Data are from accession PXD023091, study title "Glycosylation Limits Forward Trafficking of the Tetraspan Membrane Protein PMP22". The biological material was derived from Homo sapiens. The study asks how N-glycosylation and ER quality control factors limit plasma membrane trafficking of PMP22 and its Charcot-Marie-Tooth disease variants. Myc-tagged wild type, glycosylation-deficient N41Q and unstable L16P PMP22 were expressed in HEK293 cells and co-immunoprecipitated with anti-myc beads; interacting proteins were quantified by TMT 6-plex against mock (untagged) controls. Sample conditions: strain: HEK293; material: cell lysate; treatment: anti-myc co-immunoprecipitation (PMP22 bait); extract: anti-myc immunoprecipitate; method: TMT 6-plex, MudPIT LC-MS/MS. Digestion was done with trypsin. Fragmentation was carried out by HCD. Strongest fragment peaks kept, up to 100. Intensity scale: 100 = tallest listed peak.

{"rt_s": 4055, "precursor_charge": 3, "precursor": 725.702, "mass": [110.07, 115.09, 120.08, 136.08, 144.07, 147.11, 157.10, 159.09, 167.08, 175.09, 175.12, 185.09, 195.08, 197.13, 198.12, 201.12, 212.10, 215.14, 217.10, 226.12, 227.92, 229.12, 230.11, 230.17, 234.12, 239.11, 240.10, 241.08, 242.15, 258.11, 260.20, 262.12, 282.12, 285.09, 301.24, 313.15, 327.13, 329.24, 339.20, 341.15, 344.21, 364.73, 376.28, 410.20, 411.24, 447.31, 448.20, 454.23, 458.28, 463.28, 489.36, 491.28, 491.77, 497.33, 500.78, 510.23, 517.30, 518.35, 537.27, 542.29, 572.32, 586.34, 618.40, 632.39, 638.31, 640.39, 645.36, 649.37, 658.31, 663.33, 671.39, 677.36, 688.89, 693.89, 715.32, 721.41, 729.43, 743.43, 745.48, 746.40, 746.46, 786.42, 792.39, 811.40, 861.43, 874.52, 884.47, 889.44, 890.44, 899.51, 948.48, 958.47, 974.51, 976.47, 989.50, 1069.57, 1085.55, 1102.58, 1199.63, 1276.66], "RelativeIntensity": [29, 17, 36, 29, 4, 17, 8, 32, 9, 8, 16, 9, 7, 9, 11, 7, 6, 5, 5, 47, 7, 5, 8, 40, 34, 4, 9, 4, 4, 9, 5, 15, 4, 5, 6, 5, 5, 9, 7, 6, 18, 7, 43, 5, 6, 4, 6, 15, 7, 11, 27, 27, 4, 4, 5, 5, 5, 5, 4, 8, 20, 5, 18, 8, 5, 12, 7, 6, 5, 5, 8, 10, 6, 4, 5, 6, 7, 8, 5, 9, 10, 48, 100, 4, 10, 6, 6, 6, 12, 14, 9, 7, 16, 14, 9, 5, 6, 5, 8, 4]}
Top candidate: NFWDPSPQLDTQQEIK[TMT6plex] [probable]
Theoretical neutral mass: 2174.0847 Da
Intensity explained: 27%
Bond coverage: 7 of 15
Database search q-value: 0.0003
Protein match: WD repeat-containing protein 41 (WDR41, Q9HAD4)
Species: Homo sapiens
Matched peaks: F immonium = 120.08; W immonium = 159.09; whole tag = 230.17; a2+ = 234.12; b2+ = 262.12; SPQ internal = 313.15; PQL internal = 339.20; y4-H2O++ = 364.73; y1+ = 376.28; PSPQ internal = 410.20; b3+ = 448.20; PQLD internal = 454.23; y2+ = 489.36; y3+ = 618.40; PSPQLD internal = 638.31; y4-NH3+ = 729.43; y4+ = 746.46; y5+ = 874.52